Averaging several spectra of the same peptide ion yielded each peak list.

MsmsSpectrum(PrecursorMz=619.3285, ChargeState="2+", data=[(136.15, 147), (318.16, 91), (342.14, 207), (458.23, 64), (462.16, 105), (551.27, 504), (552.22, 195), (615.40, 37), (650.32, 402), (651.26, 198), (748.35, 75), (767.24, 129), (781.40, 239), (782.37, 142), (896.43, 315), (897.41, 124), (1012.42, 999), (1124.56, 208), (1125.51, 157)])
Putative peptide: LIDDMVAYAVK, 0.99
Mods: none
Molecular formula: C56H92N12O17S
Monoisotopic mass: 1236.6424 Da
Matched intensity: 68%
Bond coverage: 5 of 10
Residues the ladder does not order: I2-D3, A7-K11
Explained peaks: 551.27 y5 | 650.32 y6 | 896.43 y8 | 781.40 y7 | 1124.56 y10 | 342.14 b3 | 651.26 y6+i | 552.22 y5+i | 1125.51 y10+i | 136.15 imm(Y) | 782.37 y7+i | 897.41 y8+i | 462.16 y4-18

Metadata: organism=Zea mays. Fragmentation | HCD. Fragments were measured at unit resolution, so match them within 0.5 m/z.